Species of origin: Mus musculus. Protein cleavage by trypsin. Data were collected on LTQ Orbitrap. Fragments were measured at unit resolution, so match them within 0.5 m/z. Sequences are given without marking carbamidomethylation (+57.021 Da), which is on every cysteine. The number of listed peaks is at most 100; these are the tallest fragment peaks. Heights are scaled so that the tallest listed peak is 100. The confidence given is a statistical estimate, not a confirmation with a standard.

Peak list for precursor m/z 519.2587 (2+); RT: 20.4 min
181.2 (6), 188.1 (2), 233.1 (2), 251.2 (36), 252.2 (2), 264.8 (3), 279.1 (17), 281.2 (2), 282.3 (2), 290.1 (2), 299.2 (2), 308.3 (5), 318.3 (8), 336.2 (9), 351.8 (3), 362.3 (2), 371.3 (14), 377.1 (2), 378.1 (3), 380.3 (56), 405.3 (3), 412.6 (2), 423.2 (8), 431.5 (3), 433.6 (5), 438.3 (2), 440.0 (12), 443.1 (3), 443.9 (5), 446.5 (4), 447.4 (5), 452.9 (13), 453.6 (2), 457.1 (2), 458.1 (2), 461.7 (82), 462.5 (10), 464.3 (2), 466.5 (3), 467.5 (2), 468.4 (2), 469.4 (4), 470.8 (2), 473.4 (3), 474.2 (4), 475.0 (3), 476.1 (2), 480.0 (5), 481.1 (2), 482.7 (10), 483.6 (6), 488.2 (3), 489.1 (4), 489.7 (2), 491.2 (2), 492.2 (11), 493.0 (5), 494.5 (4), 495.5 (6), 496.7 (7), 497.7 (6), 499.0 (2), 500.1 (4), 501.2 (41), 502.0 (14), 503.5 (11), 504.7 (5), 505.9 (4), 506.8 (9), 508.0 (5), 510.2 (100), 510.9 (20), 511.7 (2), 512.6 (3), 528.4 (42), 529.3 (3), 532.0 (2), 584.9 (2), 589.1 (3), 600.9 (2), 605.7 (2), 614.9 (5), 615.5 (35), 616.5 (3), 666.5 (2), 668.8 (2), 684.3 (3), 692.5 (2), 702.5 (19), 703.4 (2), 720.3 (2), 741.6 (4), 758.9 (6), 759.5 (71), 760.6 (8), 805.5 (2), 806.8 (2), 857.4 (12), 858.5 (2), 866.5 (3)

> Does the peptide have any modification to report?
Yes, it is modified: a heavy SILAC label on R9.

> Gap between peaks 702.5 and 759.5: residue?
A difference of 57.0 is observed; it matches glycine (G), residue mass 57.0.

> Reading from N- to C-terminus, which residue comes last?
Arginine, written R.

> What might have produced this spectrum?
#1 DYGSSPLHR[Label:13C(6)] (almost certain)

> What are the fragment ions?
461.7 (y8++), 759.5 (y7), 380.3 (y7++), 528.4 (y4), 251.2 (a2), 615.5 (y5), 702.5 (y6), 279.1 (b2), 371.3 (y7-H2O++), 452.9 (y8-H2O++), 857.4 (b8), 492.2 (b5-H2O), 336.2 (b3), 760.6 (y7 isotope), 318.3 (y2), 423.2 (b4), 181.2 (y1), 616.5 (y5 isotope), 529.3 (y4 isotope), 405.3 (b4-H2O), 431.5 (y3), 720.3 (b7), 858.5 (b8 isotope), 703.4 (y6 isotope)

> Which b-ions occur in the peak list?
b2, b3, b4, b7 and b8.

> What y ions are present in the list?
y1, y2, y3, y4, y5, y6, y7 and y8.

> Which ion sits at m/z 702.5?
m/z 702.5 is assigned as y6, that is, the last 6 residues (SSPLHR), charge 1+.